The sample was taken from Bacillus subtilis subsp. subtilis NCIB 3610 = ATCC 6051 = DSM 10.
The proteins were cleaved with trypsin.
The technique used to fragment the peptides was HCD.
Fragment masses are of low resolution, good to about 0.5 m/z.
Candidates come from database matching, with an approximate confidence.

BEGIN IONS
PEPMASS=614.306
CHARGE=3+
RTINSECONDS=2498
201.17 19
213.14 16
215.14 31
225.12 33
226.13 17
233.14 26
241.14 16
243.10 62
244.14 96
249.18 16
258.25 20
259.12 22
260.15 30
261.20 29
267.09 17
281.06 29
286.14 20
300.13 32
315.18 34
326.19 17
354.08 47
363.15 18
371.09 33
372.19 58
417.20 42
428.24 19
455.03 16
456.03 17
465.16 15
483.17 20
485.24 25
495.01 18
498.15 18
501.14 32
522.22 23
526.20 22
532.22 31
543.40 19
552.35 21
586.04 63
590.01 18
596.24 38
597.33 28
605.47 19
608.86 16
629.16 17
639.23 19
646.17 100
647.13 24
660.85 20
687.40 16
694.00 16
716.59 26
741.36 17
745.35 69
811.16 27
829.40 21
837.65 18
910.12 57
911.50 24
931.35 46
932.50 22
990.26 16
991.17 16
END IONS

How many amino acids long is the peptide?
Length: 15 residues.

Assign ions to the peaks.
417.20 y(3), 532.22 y(4), 646.17 y(5), 745.35 y(6), 931.35 y(7), 260.15 b(2), 639.23 b(5), 371.09 b(6)(2+), 811.16 b(7), 456.03 b(8)(2+), 286.14 y(2)-18, 647.13 y(5) 13C, 932.50 y(7) 13C

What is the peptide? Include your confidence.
{"MQIEHTAVWVNDLER": "99%"}

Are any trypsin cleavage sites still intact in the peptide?
Missed sites: 0.